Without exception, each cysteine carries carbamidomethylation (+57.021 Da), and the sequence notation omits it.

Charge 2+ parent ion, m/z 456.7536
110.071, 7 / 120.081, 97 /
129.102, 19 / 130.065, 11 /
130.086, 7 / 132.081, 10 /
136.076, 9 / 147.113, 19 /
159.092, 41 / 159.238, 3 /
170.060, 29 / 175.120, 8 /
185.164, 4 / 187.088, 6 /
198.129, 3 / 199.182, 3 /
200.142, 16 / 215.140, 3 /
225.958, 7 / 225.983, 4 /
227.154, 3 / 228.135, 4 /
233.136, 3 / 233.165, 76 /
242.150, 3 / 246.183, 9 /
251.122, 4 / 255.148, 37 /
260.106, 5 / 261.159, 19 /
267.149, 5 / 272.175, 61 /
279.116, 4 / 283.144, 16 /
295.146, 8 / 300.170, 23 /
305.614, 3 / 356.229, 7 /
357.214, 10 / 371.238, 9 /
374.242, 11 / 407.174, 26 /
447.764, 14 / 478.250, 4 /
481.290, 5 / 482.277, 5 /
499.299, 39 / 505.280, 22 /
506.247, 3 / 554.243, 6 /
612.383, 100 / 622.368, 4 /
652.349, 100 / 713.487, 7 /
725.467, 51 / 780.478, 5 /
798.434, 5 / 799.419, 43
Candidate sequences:
1. LFFMQVK (prob. 99%)
Modifications: none | Calculated monoisotopic mass: 911.4939 Da | Backbone bonds with an ion: 6 of 6 | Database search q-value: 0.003 | Measured neutral mass: 911.493 Da | Order not shown by the fragments: none
Fragment assignments: 147.113 [y1]; 246.183 [y2]; 374.242 [y3]; 505.280 [y4]; 652.349 [y5]; 799.419 [y6]; 261.159 [b2]; 129.102 [y1-H2O]; 130.086 [y1-NH3]; 356.229 [y3-H2O]; 357.214 [y3-NH3]; 233.165 [a2]; 407.174 [FMQ internal]; 506.247 [FMQV internal]; 554.243 [FFMQ internal]; 120.081 [Imm-F]
Probable co-eluting peptide: WLIQVPR [z=2] - 175.120 [y1]; 300.170 [b2]; 371.238 [y3]; 499.299 [y4]; 612.383 [y5]; 725.467 [y6]

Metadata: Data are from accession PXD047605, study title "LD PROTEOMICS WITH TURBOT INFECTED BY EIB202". The sample was obtained from Scophthalmus maximus. Proteolysis was carried out with trypsin. Spectra were recorded on Q Exactive HF using HCD fragmentation.